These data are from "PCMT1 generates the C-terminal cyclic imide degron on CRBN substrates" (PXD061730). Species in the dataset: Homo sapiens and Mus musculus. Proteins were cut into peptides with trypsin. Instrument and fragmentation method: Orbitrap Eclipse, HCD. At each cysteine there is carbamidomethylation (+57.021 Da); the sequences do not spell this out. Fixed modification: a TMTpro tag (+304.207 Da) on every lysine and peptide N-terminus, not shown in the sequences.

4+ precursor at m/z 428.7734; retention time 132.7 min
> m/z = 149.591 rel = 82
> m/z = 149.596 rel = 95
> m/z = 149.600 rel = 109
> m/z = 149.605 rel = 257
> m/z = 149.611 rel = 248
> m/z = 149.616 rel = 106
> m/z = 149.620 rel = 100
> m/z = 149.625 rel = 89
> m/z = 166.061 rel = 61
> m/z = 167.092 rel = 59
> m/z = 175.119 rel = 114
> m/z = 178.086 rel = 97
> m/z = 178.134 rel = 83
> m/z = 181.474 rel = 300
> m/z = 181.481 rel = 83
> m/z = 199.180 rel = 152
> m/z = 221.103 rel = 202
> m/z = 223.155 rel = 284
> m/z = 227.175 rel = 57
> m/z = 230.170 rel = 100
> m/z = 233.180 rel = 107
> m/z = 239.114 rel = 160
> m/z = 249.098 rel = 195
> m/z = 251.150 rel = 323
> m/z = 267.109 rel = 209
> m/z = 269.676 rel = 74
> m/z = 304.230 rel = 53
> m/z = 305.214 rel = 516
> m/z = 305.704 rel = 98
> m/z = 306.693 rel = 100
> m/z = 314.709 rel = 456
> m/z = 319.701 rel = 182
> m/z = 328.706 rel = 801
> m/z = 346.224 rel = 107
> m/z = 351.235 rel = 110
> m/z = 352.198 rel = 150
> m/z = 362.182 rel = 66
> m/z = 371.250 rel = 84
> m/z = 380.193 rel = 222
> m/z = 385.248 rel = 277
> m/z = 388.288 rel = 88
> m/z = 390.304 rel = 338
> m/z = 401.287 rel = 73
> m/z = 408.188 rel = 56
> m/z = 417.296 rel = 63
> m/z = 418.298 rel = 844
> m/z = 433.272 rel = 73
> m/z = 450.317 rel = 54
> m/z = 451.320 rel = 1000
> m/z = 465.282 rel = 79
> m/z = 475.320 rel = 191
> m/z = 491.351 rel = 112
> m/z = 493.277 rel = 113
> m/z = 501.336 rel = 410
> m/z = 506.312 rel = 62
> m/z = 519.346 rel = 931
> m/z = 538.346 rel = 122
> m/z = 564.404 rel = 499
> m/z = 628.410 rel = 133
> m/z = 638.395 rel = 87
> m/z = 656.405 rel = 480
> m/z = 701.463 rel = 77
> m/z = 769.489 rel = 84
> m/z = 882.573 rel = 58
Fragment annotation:
y1+: 451.320
y2+: 564.404
y3+: 701.463
y3++: 351.235
b1+: 418.298
b2+: 519.346
b3+: 656.405
b3++: 328.706
b4+: 769.489
b4++: 385.248
b5+: 882.573
b6++: 506.312
b2-H2O+: 501.336
b3-H2O+: 638.395
b3-H2O++: 319.701
a1+: 390.304
a2+: 491.351
a3+: 628.410
int(LI-CO): 199.180
int(TH-H2O): 221.103
int(HL-CO): 223.155
int(LI): 227.175
int(TH): 239.114
int(EH-H2O): 249.098
int(HL): 251.150
int(EH): 267.109
int(THL): 352.198
int(IEH-H2O): 362.182
int(IEH): 380.193
int(THLI): 465.282
int(HLIE): 493.277
whole tag: 305.214
Candidates, best first:
1) LTHLIEHLK: 99%
Elemental formula: C67[13C]14H136N16[15N]4O19
Monoisotopic mass: 1711.0642 Da
Matched intensity: 71%
Protein match: Pericentriolar material 1 protein (Pcm1, Q9R0L6)
Residues: 239-247
Species: Mus musculus
Neutral mass: 1711.064 Da
Stretches of unproven order: none